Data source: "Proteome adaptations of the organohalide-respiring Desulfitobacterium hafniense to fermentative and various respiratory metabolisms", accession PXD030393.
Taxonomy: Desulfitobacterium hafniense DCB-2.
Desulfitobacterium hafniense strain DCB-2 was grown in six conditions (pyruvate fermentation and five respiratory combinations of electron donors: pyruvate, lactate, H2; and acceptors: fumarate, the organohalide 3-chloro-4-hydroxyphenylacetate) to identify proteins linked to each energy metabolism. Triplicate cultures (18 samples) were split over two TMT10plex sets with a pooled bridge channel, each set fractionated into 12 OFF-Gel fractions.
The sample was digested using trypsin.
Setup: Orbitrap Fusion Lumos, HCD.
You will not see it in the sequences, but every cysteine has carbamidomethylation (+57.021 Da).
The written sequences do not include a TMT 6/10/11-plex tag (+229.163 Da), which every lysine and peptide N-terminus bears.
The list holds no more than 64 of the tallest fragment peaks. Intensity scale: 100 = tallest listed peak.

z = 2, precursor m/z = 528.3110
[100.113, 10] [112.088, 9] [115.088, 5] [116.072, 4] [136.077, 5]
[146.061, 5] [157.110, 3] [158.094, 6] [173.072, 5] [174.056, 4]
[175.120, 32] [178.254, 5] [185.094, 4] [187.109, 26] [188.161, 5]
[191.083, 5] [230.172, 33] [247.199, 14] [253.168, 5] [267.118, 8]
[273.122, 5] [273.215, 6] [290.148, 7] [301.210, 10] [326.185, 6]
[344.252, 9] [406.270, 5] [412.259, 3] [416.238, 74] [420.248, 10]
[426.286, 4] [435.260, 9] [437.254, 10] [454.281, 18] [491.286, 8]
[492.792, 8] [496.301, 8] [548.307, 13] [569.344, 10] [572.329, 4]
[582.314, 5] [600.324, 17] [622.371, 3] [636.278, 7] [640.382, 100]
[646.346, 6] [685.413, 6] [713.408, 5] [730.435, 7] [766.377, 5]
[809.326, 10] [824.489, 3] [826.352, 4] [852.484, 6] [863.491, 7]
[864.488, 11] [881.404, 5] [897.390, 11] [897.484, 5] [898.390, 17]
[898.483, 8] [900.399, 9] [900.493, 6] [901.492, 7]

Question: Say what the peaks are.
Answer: 187.109 y2 +PA; 640.382 y6; 301.210 b1 +A; 416.238 b2 +D; 600.324 b4 +PS; 713.408 b5 +L; 435.260 b6++ +R; 326.185 y3-NH3; 622.371 y6-H2O; 582.314 b4-H2O; 852.484 b6-NH3; 273.215 a1; 572.329 a4; 685.413 a5; 454.281 internal-PSLR; 112.088 immonium R-NH3; 230.172 whole tag

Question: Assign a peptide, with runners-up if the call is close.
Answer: ADPSLRPA [probable, 95%]

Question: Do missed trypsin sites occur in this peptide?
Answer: There are none.

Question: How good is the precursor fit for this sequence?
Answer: Against the calculated m/z of 528.3060, the error is +9.5 ppm.